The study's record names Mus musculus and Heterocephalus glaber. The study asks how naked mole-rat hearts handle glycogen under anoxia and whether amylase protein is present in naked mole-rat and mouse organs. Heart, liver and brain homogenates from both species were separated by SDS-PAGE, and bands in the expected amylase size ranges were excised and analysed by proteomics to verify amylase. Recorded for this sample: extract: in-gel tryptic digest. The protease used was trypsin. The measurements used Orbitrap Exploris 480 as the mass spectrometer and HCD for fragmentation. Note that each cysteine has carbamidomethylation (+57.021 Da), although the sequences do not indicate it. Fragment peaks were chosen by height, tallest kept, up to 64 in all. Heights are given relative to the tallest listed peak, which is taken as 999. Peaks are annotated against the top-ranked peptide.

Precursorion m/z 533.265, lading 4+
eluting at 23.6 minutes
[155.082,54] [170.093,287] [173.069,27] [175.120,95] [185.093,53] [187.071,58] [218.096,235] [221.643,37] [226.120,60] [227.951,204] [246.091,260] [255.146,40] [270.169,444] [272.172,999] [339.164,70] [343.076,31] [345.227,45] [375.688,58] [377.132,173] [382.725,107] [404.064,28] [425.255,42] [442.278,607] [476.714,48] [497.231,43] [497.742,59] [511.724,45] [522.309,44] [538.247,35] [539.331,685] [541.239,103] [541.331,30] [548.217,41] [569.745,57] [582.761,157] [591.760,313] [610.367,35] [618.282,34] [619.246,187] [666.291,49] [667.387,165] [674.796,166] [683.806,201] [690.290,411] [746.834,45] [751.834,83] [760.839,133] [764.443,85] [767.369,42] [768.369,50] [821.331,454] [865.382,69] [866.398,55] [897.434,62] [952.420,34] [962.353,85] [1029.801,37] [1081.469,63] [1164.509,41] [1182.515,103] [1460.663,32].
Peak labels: y1 +R = 175.120; y3 +LG = 345.227; y4 +P = 442.278; y4++ = 221.643; y5 +P = 539.331; y5++ = 270.169; y6 +A = 610.367; y7 +G = 667.387; y8 +P = 764.443; y8++ = 382.725; b2 +DA = 187.071; b9 = 865.382; b10 +S = 952.420; b10++ = 476.714; b11 +Q[Deamidated] = 1081.469; b11++ = 541.239; b12 +T = 1182.515; b12++ = 591.760; b14++ +PS = 683.806; b16++ +PG = 760.839; y4-NH3 = 425.255; y5-NH3 = 522.309; b12-H2O = 1164.509; b12-H2O++ = 582.761; b14-H2O++ = 674.796; b16-H2O++ = 751.834; internal PG = 155.082; internal SP = 185.093; internal PGA = 226.120; internal PSPG = 339.164
Peptide call: DASPGRGSHSQ[Deamidated]TPSPGAPPLGR 98%
Mods: deamidation on Q11; Elemental formula: C88H140N30O32; Calculated mass: 2129.0250 Da; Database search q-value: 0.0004